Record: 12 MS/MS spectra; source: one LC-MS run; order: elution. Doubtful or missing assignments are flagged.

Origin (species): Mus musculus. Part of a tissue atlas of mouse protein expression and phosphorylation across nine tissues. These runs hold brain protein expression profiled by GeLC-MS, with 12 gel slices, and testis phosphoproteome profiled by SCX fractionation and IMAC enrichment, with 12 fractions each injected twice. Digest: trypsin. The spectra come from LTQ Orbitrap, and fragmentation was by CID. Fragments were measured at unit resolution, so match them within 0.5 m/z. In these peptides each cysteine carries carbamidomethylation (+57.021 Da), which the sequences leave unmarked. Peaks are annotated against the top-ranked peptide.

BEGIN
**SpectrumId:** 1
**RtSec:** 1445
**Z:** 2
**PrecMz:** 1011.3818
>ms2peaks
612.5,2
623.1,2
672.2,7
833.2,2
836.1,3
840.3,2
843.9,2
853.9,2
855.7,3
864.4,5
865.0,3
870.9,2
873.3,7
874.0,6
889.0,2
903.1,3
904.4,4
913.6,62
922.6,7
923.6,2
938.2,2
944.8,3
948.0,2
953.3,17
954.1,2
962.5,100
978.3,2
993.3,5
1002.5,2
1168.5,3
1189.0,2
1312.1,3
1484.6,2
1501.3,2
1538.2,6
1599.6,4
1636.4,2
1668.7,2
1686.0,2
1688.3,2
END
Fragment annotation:
ion	m/z
y_6	612.5
y_8	836.1
y_14	1599.6
b_6	833.2
b_13	1636.4
y_15-H3PO4	1668.7
b_9-H2O	1168.5
p-H3PO4^2	962.5
ID: RVS(+79.97)S(+79.97)SRS(+79.97)VSGS(+79.97)PEPAAK
Probability correct: 0.15
Could also be: RVS(+79.97)SS(+79.97)RS(+79.97)VSGS(+79.97)PEPAAK [0.15]; RVS(+79.97)S(+79.97)SRSVS(+79.97)GS(+79.97)PEPAAK [0.10]; RVS(+79.97)SS(+79.97)RSVS(+79.97)GS(+79.97)PEPAAK [0.10]; other [0.50]

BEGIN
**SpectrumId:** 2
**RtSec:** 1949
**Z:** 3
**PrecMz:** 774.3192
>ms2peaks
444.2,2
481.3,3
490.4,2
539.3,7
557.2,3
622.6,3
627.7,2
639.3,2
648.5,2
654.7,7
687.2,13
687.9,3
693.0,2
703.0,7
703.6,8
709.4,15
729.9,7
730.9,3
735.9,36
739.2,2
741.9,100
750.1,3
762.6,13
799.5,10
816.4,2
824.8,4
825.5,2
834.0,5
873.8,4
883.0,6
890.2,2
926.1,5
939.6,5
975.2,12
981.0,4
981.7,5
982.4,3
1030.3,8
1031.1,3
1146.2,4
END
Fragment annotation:
ion	m/z
y_5	639.3
y_13^2	799.5
y_14^2	883.0
y_15^2	939.6
y_16^2	975.2
b_4	444.2
b_5	557.2
y_14-H3PO4^2	834.0
y_16-H3PO4^2	926.1
b_13-H3PO4^2	709.4
y_11^2 or y_17-H2O^3	687.2
p-H3PO4^3	741.9
ID: MLQAIS(+79.97)PKQS(+79.97)PSSS(+79.97)PTHER
Probability correct: 0.55
Could also be: MLQAIS(+79.97)PKQS(+79.97)PS(+79.97)SSPTHER [0.10]; MLQAIS(+79.97)PKQS(+79.97)PSS(+79.97)SPTHER [0.10]; MLQAIS(+79.97)PKQSPSS(+79.97)S(+79.97)PTHER [0.05]; other [0.20]

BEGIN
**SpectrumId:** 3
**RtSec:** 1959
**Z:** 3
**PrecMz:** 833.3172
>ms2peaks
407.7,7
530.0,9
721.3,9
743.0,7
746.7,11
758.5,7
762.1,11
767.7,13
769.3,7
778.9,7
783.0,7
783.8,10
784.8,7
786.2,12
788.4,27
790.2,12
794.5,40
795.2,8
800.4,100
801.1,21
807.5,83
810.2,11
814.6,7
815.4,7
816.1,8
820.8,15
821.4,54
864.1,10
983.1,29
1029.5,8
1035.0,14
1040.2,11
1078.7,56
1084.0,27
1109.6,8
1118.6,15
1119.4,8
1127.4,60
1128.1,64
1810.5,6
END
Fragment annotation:
ion	m/z
y_7	814.6
y_7^2	407.7
y_9^2	530.0
y_12^2	721.3
y_13^2	778.9
y_14^2	807.5
y_15^2	864.1
y_17^2	983.1
y_18^2	1040.2
y_20^2	1127.4
y_21^3	795.2
y_14-H3PO4^2	758.5
y_15-H3PO4^2	815.4
y_20-H3PO4^2	1078.7
y_20-H2O^2	1118.6
b_8-H3PO4	786.2
b_20-H3PO4^2 or y_19-H3PO4^2	1035.0
y_19^2 or b_20^2	1084.0
p-H3PO4^3	800.4
ID: NESSDS(+79.97)ALGDS(+79.97)ESEDTGPDIRR via the M+1 peak
Probability correct: 0.45
Could also be: NESSDS(+79.97)ALGDSES(+79.97)EDTGPDIRR via the M+1 peak [0.35]; NESSDS(+79.97)ALGDSESEDT(+79.97)GPDIRR via the M+1 peak [0.05]; other [0.15]

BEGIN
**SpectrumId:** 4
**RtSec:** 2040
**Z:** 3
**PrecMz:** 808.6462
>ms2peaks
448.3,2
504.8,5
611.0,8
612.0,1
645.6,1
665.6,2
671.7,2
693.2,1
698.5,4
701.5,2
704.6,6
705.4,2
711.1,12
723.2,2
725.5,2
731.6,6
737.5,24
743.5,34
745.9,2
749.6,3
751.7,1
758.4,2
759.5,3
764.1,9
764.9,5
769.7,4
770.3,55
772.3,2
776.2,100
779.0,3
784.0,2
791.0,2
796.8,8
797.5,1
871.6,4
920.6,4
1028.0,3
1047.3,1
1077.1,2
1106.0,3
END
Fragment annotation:
ion	m/z
y_9^2	504.8
y_11^2	611.0
y_15^2	920.6
y_15-H3PO4^2	871.6
b_18-H3PO4^2	1028.0
p-H3PO4^3	776.2
ID: TNS(+79.97)SDS(+79.97)ERS(+79.97)PDLGHSTQIPR
Probability correct: 0.25
Could also be: T(+79.97)NSSDS(+79.97)ERS(+79.97)PDLGHSTQIPR [0.20]; TNSS(+79.97)DS(+79.97)ERS(+79.97)PDLGHSTQIPR [0.15]; TNS(+79.97)S(+79.97)DSERS(+79.97)PDLGHSTQIPR [0.05]; other [0.35]

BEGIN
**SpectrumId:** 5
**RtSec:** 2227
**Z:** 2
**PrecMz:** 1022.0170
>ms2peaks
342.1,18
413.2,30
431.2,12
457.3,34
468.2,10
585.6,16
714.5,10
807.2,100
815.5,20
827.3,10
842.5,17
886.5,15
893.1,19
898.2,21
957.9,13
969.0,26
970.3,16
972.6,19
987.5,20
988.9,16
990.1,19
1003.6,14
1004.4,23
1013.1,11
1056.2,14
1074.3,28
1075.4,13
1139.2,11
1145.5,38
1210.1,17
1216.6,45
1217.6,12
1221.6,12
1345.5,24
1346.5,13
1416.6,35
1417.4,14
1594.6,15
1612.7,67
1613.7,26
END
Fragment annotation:
ion	m/z
y_5	457.3
y_7	714.5
y_8	815.5
y_9	886.5
y_10	987.5
y_11	1074.3
y_12	1145.5
y_13	1216.6
b_8	827.3
b_9	898.2
y_4-H2O	342.1
p-H2O^2	1013.1
y_11 isotope	1075.4
y_13 isotope	1217.6
ID: (+43.01)-SETAPVAQAASTATEKPAAAK
Probability correct: 0.70
Could also be: other [0.30]

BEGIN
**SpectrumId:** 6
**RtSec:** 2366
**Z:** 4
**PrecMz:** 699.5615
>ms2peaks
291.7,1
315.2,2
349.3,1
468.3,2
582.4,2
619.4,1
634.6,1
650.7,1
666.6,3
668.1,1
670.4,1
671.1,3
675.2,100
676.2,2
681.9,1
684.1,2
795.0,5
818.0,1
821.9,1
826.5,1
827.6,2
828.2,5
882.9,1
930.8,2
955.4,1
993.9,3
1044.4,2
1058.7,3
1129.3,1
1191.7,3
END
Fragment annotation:
ion	m/z
y_3	315.2
b_17^2	930.8
b_21^2	1191.7
b_19-H3PO4^2	1058.7
p-H3PO4^4	675.2
ID: KPPAPPS(+79.97)PVQSQS(+79.97)PSTNWS(+79.97)PAVPAK
Probability correct: 0.40
Could also be: KPPAPPS(+79.97)PVQS(+79.97)QSPSTNWS(+79.97)PAVPAK [0.15]; KPPAPPSPVQS(+79.97)QS(+79.97)PSTNWS(+79.97)PAVPAK [0.10]; other [0.35]

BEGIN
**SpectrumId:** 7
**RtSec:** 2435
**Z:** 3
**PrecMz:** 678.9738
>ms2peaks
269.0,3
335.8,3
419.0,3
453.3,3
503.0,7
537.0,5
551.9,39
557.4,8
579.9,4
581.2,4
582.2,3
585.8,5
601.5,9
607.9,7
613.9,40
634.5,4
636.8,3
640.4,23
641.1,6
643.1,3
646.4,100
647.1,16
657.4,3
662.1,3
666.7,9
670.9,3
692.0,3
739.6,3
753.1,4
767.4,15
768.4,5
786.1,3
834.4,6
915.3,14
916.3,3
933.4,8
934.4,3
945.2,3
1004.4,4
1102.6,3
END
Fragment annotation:
ion	m/z
y_5	557.4
y_6^2	335.8
y_7	767.4
y_10	1102.6
y_10^2	551.9
y_11^2	601.5
b_7	834.4
b_8	933.4
y_10-H3PO4	1004.4
y_15-H3PO4^2	786.1
b_8-H2O	915.3
b_11-H3PO4^2	585.8
b_12-H3PO4^2	634.5
b_14-H3PO4^2	739.6
p-H3PO4^3	646.4
y_7 isotope	768.4
ID: KAS(+79.97)S(+79.97)TAKVPAS(+79.97)PLPGLDR
Probability correct: 0.65
Could also be: KAS(+79.97)ST(+79.97)AKVPAS(+79.97)PLPGLDR [0.30]

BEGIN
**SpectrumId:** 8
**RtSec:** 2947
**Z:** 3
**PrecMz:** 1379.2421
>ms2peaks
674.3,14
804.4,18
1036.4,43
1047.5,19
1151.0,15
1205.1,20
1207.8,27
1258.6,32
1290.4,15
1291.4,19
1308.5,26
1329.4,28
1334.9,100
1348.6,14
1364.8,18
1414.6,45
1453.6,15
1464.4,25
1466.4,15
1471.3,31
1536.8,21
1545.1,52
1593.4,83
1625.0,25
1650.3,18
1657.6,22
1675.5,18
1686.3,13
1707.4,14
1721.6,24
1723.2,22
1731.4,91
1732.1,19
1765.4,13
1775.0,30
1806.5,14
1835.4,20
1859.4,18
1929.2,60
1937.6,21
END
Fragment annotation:
ion	m/z
y_6	674.3
y_9	1047.5
y_11	1308.5
y_27^2	1593.4
y_30^2	1775.0
b_18^2	1036.4
b_21^2	1207.8
b_25^2	1414.6
b_26^2	1471.3
b_27^2	1545.1
b_30^2	1731.4
y_11-H2O	1290.4
b_24-H2O^2	1348.6
y_11-NH3 or b_23-H2O^2	1291.4
b_29-H2O^2 or y_28-H2O^2	1657.6
b_34^2 or y_33-H2O^2	1937.6
ID: GADEDVDTFRQESQENSYDIDQGNLNFDEEPSDLQD via the M+1 peak
Probability correct: 0.40
Could also be: GADEDVDTFRQESQENSYDIDQ(+0.98)GNLNFDEEPSDLQD [0.10]; GADEDVDTFRQESQEN(+0.98)SYDIDQGNLNFDEEPSDLQD [0.10]; GADEDVDTFRQ(+0.98)ESQENSYDIDQGNLNFDEEPSDLQD [0.10]; other [0.30]

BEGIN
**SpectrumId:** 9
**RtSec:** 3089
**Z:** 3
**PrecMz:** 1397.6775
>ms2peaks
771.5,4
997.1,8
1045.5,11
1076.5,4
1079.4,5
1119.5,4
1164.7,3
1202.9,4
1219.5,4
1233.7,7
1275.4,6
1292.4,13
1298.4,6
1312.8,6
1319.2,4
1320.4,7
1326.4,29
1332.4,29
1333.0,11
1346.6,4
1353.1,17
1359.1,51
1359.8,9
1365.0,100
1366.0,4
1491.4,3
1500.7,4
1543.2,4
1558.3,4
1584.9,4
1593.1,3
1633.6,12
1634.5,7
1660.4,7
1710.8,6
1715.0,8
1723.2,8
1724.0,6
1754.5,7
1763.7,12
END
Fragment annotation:
ion	m/z
y_7	771.5
y_10	1076.5
y_14	1500.7
y_20^2	1045.5
y_26^2	1359.1
y_31^2	1633.6
y_32^2	1715.0
y_33^2	1763.7
y_33-H2O^2	1754.5
b_21-H2O^2	1119.5
p-H3PO4^3	1365.0
ID: TVSS(+79.97)PIPYTPS(+79.97)PSSSRPISPGLSYASHTVGFTPPTSLTR via the M+1 peak
Probability correct: 0.20
Could also be: TVS(+79.97)SPIPYTPS(+79.97)PSSSRPISPGLSYASHTVGFTPPTSLTR via the M+1 peak [0.05]; other [0.75]

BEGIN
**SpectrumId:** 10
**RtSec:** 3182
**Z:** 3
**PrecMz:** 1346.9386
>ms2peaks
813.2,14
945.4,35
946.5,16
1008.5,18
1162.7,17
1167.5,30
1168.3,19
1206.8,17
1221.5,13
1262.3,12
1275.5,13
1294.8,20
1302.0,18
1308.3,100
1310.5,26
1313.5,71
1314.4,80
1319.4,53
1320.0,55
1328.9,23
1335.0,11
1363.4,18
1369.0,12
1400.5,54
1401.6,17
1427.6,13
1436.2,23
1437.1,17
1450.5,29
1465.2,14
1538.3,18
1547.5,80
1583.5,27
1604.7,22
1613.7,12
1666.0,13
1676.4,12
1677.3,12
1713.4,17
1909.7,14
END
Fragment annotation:
ion	m/z
y_7	813.2
y_11	1167.5
y_13	1450.5
y_18^2	1008.5
y_21^2	1162.7
y_22^2	1206.8
y_24^2	1320.0
y_25^2	1363.4
y_29^2	1547.5
b_10	945.4
b_14	1313.5
b_15	1400.5
b_18	1713.4
b_20	1909.7
b_26^2	1294.8
b_28^2	1436.2
b_32^2	1613.7
y_24-H2O^2	1310.5
y_29-H2O^2	1538.3
p-H3PO4^3	1314.4
b_10 isotope	946.5
b_15 isotope	1401.6
ID: HSSFADTGAAPSALSPESPVLATS(+79.97)PEPWGPSLSAS(+79.97)PESR via the M+1 peak
Probability correct: 0.40
Could also be: HSSFADTGAAPSALSPES(+79.97)PVLATSPEPWGPSLSAS(+79.97)PESR via the M+1 peak [0.20]; HSSFADTGAAPSALSPESPVLATS(+79.97)PEPWGPSLSASPES(+79.97)R via the M+1 peak [0.10]; HSSFADTGAAPSALSPESPVLAT(+79.97)SPEPWGPSLSAS(+79.97)PESR via the M+1 peak [0.05]; other [0.25]

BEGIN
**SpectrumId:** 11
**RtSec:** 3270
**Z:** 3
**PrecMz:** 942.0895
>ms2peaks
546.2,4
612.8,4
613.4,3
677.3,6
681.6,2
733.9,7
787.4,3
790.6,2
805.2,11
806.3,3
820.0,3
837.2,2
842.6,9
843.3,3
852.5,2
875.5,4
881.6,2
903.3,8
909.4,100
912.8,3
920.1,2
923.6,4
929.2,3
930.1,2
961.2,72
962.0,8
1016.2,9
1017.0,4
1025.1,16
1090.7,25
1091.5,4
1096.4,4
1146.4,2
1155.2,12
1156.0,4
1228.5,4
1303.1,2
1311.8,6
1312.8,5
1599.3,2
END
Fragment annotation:
ion	m/z
y_7	852.5
y_9	1096.4
y_10^2	612.8
y_12^2	733.9
y_13^2	790.6
y_16^2	961.2
y_17^2	1025.1
y_18^2	1090.7
y_19^2	1155.2
y_20^2	1228.5
b_7	903.3
y_17-H2O^2	1016.2
y_21-H3PO4^3	842.6
b_5-H3PO4	546.2
b_7-H3PO4	805.2
p-H3PO4^3	909.4
b_7-H3PO4 isotope	806.3
ID: SLS(+79.97)FEMQPDELLEKPM(+15.99)SPMQYAR via the M+1 peak
Probability correct: 0.50
Could also be: S(+79.97)LSFEMQPDELLEKPM(+15.99)SPMQYAR via the M+1 peak [0.25]; SLS(+79.97)FEMQPDELLEKP(+15.99)MSPMQYAR via the M+1 peak [0.15]; SLS(+79.97)FEMQPDELLEKPMSPM(+15.99)QYAR via the M+1 peak [0.10]

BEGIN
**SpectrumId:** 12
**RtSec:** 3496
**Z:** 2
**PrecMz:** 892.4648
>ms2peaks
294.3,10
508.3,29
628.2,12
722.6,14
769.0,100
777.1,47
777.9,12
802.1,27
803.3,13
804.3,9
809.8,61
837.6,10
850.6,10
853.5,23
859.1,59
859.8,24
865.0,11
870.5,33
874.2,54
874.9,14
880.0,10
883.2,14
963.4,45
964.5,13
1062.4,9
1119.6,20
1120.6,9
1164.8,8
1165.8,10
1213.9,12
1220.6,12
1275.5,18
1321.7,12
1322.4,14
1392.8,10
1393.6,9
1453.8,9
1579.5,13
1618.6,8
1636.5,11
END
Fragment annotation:
ion	m/z
y_2	294.3
y_4	508.3
y_7	850.6
y_8	963.4
y_10	1119.6
y_11	1220.6
y_12	1321.7
y_14^2	777.1
b_12	1275.5
b_15-H2O	1618.6
y_8 isotope	964.5
y_10 isotope	1120.6
ID: ETACTTGVLQTLTLFK via the M+1 peak
Probability correct: 0.70
Could also be: other [0.30]